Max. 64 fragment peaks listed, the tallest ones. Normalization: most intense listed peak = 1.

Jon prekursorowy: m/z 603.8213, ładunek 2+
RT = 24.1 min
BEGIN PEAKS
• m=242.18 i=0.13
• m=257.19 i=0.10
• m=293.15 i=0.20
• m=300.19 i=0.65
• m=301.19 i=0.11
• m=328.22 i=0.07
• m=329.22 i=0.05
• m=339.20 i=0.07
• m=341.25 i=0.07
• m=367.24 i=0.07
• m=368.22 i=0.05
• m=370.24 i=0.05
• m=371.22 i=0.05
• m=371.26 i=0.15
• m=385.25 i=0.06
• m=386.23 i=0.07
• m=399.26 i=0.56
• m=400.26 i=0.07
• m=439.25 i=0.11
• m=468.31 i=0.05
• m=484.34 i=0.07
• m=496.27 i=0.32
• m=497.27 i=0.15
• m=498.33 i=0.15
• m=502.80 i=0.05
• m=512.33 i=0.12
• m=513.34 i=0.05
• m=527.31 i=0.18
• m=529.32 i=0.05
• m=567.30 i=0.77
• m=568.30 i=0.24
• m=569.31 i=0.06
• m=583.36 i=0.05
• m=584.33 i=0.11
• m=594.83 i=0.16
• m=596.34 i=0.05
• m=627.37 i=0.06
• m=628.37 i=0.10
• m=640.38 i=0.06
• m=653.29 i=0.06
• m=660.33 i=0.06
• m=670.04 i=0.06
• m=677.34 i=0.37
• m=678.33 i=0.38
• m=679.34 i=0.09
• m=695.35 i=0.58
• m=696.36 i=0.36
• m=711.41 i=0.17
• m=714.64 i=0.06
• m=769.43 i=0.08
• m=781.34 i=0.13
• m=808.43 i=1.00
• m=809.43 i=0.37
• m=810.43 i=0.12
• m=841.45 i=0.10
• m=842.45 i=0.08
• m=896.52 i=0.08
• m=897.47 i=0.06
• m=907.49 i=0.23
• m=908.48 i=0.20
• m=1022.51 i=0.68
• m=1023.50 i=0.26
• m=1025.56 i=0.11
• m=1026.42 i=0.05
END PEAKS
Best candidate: ALDVIQAGKEY, 99%
PTMs: none
Molecular formula: C54H87N13O18
Mass error: -1.0 ppm
Explained intensity: 67%
Bonds covered: 9 of 10
Neutral mass: 1205.628 Da
Annotation: y(2)-H2O = 293.15, b(3) = 300.19, a(4) = 371.26, b(4) = 399.26, b(4) 13C = 400.26, y(3) = 439.25, a(5) = 484.34, y(4) = 496.27, b(5) = 512.33, b(5) 13C = 513.34, y(5) = 567.30, y(5) 13C = 568.30, precursor-H2O^2+ = 594.83, b(6) = 640.38, y(6)-NH3 = 678.33, y(6)-NH3 13C = 679.34, y(6) = 695.35, b(7) = 711.41, y(7) = 808.43, y(7) 13C = 809.43, b(9) = 896.52, b(9) 13C = 897.47, y(8) = 907.49, y(9) = 1022.51, y(9) 13C = 1023.50, b(10) = 1025.56, b(10) 13C = 1026.42

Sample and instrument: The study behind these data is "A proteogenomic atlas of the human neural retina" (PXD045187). The analysed material came from Homo sapiens. Sample conditions: material: neural retina; clinical group: healthy (no visual impairment). Proteolysis was carried out with chymotrypsin. Spectrometer: timsTOF Pro 2. Fragment masses are of low resolution, good to about 0.5 m/z.